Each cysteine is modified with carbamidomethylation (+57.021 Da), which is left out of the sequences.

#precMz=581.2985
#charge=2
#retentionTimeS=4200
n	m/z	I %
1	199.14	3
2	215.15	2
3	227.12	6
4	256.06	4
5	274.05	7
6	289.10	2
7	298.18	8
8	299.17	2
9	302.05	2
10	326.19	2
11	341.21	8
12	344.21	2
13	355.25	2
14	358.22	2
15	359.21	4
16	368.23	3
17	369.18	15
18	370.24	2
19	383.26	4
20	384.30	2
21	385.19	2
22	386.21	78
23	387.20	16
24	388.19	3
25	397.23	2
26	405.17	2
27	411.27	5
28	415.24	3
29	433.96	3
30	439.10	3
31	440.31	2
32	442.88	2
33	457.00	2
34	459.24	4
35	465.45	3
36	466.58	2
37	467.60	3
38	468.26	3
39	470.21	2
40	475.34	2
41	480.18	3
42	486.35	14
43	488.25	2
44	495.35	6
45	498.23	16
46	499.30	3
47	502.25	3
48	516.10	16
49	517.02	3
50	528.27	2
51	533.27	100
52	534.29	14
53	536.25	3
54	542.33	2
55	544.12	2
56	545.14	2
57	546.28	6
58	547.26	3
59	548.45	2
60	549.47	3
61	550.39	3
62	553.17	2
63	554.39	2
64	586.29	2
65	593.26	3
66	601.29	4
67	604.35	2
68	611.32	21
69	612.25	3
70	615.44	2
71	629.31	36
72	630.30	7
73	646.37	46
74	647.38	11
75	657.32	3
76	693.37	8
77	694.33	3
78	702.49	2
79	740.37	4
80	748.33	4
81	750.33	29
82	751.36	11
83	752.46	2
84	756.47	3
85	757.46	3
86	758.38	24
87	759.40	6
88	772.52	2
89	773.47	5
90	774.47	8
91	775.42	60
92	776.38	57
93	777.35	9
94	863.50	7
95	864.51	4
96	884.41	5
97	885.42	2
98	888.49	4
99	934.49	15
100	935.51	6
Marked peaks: 386.21 -> y3+ +PNR | 533.27 -> y4+ +F | 646.37 -> y5+ +L | 775.42 -> y6+ +E | 888.49 -> y7+ +I | 274.05 -> b3+ +GDT | 387.20 -> b4+ +I | 516.10 -> b5+ +E | 629.31 -> b6+ +L | 368.23 -> y3-H2O+ | 486.35 -> y8-H2O++ | 256.06 -> b3-H2O+ | 498.23 -> b5-H2O+ | 611.32 -> b6-H2O+ | 359.21 -> a4+ | 369.18 -> b4-H2O+ or y3-NH3+ | 758.38 -> b7-H2O+ or y6-NH3+ | 499.30 -> b5-H2O+ iso1 | 517.02 -> b5+ iso1 | 534.29 -> y4+ iso1 | 612.25 -> b6-H2O+ iso1 | 630.30 -> b6+ iso1 | 647.38 -> y5+ iso1
Suggested sequence: GDTIELFPNR [firm]
Modified residues: none
Protein: Oligopeptide transport system permease protein (oppC, Q600F5)
Residues: 128-137
Precursor neutral mass: 1160.582 Da

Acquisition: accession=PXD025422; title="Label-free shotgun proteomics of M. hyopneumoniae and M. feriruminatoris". Species in the dataset: Mesomycoplasma hyopneumoniae 232 and Mycoplasma feriruminatoris. Conditions of this sample: strain: 232; material: cells; medium: Hayflick medium without glucose with 0.5% sodium pyruvate; time: 48 h growth. The protease used was trypsin. Data were collected with CID fragmentation on LTQ Orbitrap Velos. Expect fragment mass errors of up to 0.5 m/z.